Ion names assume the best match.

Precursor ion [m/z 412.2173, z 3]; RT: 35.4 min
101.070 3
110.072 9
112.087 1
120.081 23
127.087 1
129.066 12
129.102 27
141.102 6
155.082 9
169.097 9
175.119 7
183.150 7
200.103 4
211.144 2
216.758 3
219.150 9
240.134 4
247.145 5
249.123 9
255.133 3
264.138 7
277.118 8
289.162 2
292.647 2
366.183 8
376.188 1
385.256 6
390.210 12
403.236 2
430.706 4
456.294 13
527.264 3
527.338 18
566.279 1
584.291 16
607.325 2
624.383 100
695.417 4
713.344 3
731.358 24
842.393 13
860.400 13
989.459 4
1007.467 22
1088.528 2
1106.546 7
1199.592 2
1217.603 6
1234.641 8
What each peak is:
- 110.072: H immonium
- 112.087: R-17 immonium
- 120.081: F immonium
- 175.119: y1
- 211.144: b2-17
- 255.133: y4-18^2+
- 264.138: y4^2+
- 289.162: y2
- 292.647: y5^2+
- 366.183: y6^2+
- 376.188: int VFE
- 390.210: y3
- 430.706: y7^2+
- 527.264: y4
- 566.279: y5-18
- 584.291: y5
- 713.344: y6-18
- 731.358: y6
- 842.393: y7-18
- 860.400: y7
- 989.459: y8-18
- 1007.467: y8
- 1088.528: y9-18
- 1106.546: y9
- 1234.641: parent
What it could be:
1) KVFEFGHTNR [near certain, 99%]
Intensity explained: 42%; Backbone bonds with an ion: 9 of 9; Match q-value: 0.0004; From protein: Kinesin-like protein KIFC3 (KIFC3, Q9BVG8); Residues: 624-633; Organism: Homo sapiens

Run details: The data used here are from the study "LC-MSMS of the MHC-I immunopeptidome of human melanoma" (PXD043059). Sampled organism(s): Homo sapiens. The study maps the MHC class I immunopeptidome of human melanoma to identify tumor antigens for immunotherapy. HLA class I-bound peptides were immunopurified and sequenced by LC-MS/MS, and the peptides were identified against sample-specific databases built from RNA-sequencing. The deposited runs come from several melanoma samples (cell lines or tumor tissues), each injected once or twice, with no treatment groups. Sample conditions: extract: MHC class I immunoprecipitated peptides. Keep in mind that nobody digested this sample with a protease before measuring it. Mass spectrometer used: orbitrap.